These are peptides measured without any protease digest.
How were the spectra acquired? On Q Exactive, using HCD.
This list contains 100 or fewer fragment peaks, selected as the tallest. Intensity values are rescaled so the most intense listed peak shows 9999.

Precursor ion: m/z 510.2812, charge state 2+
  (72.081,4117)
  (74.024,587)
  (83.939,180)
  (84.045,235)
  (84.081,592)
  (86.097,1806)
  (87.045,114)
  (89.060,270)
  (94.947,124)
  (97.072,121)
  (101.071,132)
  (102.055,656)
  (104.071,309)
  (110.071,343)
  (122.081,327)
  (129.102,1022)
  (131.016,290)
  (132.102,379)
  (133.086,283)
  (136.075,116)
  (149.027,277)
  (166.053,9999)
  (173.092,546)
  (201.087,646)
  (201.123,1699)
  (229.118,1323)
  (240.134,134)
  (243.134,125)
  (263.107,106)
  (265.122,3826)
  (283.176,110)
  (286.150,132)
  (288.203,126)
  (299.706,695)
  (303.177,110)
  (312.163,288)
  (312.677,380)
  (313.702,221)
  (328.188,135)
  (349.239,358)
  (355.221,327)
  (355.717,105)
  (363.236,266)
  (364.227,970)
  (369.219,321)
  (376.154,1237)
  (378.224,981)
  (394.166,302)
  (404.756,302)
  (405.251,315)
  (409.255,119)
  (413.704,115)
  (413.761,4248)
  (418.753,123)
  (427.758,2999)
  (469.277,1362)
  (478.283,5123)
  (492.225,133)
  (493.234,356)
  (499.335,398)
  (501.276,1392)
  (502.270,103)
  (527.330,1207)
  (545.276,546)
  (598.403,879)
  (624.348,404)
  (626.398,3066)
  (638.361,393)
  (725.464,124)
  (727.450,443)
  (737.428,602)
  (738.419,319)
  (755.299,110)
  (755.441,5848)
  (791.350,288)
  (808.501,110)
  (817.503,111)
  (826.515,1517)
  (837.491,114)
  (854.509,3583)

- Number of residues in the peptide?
  A total of 8 residues.

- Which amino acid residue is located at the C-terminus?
  M = methionine.

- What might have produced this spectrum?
  REKIVEVM(+15.99) 99%

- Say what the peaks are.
  166.053,y1
755.441,b6
478.283,p-CH4SO^2+
72.081,imm. V
265.122,y2
854.509,b7
626.398,b5
427.758,b7^2+
86.097,imm. L/I
201.123,y2-CH4SO
826.515,a7
501.276,p-H2O^2+
229.118,internal VE
376.154,y3-H2O
527.330,b4
378.224,b6^2+
598.403,a5
102.055,imm. E
737.428,b6-H2O
84.081,imm. K-NH3
727.450,a6
499.335,a4
493.234,y4
369.219,b6-H2O^2+
738.419,b6-NH3
394.166,y3
84.045,imm. E-H2O
313.702,b5^2+
328.188,internal VEV
286.150,b2
418.753,b7-H2O^2+
837.491,b7-NH3

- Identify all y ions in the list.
  y1, y2, y3 and y4.